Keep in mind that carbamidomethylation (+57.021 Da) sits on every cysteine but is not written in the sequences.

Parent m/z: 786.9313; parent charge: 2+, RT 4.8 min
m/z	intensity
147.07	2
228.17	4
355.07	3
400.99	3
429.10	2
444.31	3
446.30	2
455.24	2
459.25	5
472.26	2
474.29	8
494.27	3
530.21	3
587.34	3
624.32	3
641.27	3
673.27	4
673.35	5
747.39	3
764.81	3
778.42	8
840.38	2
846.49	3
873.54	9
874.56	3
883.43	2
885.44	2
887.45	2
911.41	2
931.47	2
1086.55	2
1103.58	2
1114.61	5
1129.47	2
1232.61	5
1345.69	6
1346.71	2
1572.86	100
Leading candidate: VKLEQETASKPSQK, probability 0.90
Elemental formula: C67H117N19O24
Mass error: -2.4 ppm
Backbone bonds with an ion: 5 of 13
Neutral mass: 1571.848 Da
Annotated peaks: 228.17 b2+, 459.25 y4+, 587.34 y5+, 673.35 y12++, 778.42 precursor-NH3++, 1086.55 y10-NH3+, 1103.58 y10+, 1114.61 b10+, 1232.61 y11+, 1345.69 y12+, 1572.86 precursor+

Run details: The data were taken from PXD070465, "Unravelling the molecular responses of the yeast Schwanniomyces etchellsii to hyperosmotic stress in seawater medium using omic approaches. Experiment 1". Sample details: organism: Schwanniomyces etchellsii; strain: CECT 11406; material: yeast cells. Enzyme used for proteolysis: trypsin. The measurements were made on TripleTOF 6600+.